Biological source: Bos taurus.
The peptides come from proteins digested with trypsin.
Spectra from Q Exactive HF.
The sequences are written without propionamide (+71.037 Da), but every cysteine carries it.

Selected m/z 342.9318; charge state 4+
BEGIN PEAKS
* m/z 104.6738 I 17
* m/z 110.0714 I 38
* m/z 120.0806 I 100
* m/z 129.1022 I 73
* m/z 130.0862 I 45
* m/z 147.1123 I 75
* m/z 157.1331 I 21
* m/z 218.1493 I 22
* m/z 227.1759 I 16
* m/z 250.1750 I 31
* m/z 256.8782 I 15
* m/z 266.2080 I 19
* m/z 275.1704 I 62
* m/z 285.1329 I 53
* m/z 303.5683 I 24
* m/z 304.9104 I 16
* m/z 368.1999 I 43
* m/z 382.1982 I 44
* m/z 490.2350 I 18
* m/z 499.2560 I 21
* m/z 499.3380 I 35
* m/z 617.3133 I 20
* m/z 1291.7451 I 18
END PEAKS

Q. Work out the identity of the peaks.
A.
110.0714 → imm H
120.0806 → imm F
129.1022 → y1-H2O
130.0862 → y1-NH3
147.1123 → y1
218.1493 → y2
275.1704 → y3
285.1329 → b2
382.1982 → b6++

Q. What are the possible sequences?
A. FHVELHFSPGAK
Confidence: confident, 99%

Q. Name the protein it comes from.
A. Inositol hexakisphosphate and diphosphoinositol-pentakisphosphate kinase (PPIP5K2, A0A3Q1M2A3), residues 910 to 921.